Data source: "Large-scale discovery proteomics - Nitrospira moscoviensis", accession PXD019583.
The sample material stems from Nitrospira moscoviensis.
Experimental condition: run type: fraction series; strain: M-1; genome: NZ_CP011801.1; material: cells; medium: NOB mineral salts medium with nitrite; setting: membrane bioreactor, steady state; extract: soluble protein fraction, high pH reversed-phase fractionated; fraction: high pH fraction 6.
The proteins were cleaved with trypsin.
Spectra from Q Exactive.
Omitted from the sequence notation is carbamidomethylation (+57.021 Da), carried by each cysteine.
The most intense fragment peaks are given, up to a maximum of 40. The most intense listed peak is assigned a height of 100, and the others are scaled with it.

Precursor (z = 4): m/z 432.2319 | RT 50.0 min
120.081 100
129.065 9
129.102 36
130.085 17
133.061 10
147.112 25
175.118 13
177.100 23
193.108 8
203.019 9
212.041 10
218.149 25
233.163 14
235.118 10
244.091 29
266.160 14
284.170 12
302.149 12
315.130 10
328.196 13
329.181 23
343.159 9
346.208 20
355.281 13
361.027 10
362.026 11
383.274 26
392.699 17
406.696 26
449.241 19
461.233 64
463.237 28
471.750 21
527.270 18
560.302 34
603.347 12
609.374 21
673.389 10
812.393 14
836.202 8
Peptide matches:
1) MKHNPGFLQLVDQAK (99%)
Modified residues: none
Chemical formula: C77H124N22O21S
Theoretical neutral mass: 1724.9032 Da
Share of listed intensity explained: 66%
From protein: Rhodanese-like protein (NITMOv2_1688, A0A0K2GAY3)
Position in protein: 1-15
Taxon: Nitrospira moscoviensis
Measured neutral mass: 1724.898 Da
Matched peaks: [(120.08, "immonium F"), (129.10, "y1-H2O"), (130.09, "y1-NH3"), (147.11, "y1"), (218.15, "y2"), (244.09, "internal DQ"), (266.16, "internal KH"), (302.15, "internal PGF"), (315.13, "internal DQA"), (328.20, "y6-H2O^2"), (329.18, "y3-NH3"), (343.16, "internal VDQ"), (346.21, "y3"), (406.70, "b7^2"), (461.23, "y4"), (463.24, "b8^2"), (527.27, "b9^2"), (560.30, "y5"), (673.39, "y6"), (812.39, "b7")]